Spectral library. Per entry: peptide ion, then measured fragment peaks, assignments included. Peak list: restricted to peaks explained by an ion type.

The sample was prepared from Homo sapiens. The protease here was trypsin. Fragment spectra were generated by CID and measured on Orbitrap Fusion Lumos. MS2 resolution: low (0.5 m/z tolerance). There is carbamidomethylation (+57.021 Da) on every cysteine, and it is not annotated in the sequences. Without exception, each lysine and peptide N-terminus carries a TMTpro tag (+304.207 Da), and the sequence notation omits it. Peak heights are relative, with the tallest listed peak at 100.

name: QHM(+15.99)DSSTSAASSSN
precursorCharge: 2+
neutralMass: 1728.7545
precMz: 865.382
Mz: [433.38,465.24,536.30,570.43,623.37,633.37,668.96,712.36,717.38,811.45,832.48,856.85,1006.51,1089.52,1107.51,1176.51,1247.60,1265.57,1297.48,1336.65]
RelativeIntensity: [7.0,6.9,7.7,7.4,6.2,20.1,100.0,30.8,7.1,5.4,20.5,41.4,11.9,8.0,15.1,9.0,9.7,26.8,6.5,16.8]
assignment: ["b1","y5","y6","b2","y7","b9 2+","b10 2+","b11 2+","b3","y9","b4","p-H2O 2+","b6","b7-H2O","b7","b8-H2O","b9-H2O","b9","y13","b10"]
ID confidence: 0.99